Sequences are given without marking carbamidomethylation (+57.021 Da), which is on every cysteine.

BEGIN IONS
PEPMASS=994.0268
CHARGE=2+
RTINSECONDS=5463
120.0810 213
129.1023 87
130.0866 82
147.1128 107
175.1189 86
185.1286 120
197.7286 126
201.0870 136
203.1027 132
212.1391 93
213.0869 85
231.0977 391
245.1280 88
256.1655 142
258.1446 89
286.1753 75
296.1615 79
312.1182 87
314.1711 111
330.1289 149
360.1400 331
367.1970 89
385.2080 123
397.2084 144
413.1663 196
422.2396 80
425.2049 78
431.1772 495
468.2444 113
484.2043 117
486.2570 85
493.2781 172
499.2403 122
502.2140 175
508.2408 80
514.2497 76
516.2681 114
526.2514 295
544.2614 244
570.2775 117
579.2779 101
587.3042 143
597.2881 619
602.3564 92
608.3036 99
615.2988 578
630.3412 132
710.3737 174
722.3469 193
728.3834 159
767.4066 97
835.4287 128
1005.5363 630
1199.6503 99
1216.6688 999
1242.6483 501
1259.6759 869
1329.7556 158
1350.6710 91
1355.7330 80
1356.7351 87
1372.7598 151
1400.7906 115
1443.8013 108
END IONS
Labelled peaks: 147.1128 y(1) | 422.2396 y(3) | 493.2781 y(4) | 608.3036 y(5) | 722.3469 y(6) | 835.4287 y(7) | 1005.5363 y(9) | 1259.6759 y(11) | 630.3412 y(11)^2 | 1372.7598 y(12) | 1443.8013 y(13) | 231.0977 b(2) | 360.1400 b(3) | 431.1772 b(4) | 544.2614 b(5) | 615.2988 b(6) | 728.3834 b(7) | 129.1023 y(1)-H2O | 130.0866 y(1)-NH3 | 258.1446 y(2)-NH3 | 1242.6483 y(11)-NH3 | 1355.7330 y(12)-NH3 | 213.0869 b(2)-H2O | 413.1663 b(4)-H2O | 526.2514 b(5)-H2O | 597.2881 b(6)-H2O | 710.3737 b(7)-H2O | 203.1027 a(2) | 516.2681 a(5) | 587.3042 a(6) | 185.1286 int(AL) | 201.0870 int(EA) | 256.1655 int(ALA) | 296.1615 int(EAL-H2O) | 312.1182 int(EEA-H2O) | 314.1711 int(EAL) | 330.1289 int(EEA) | 385.2080 int(EALA) | 120.0810 imm. F | 1356.7351 y(12)-NH3+i
Peptide call: TEEALALPR[Deamidated]GLLNDAFQK (very high)
Modifications: citrullination on R9
Intensity explained: 72%
From protein: Bifunctional epoxide hydrolase 2 (EPHX2, P34913)
Position in protein: 26-43
Observed mass: 1986.039 Da
Order taken from the database: T1-E2, P8-R9, G10-L11, F16-Q17

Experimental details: The sample material stems from Homo sapiens. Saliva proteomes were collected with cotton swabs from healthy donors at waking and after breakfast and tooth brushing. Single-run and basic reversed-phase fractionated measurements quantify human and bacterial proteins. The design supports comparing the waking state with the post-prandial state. Conditions of this sample: material: saliva; clinical group: healthy; fraction: 4. Protease for the digest: trypsin. The technique used to fragment the peptides was HCD.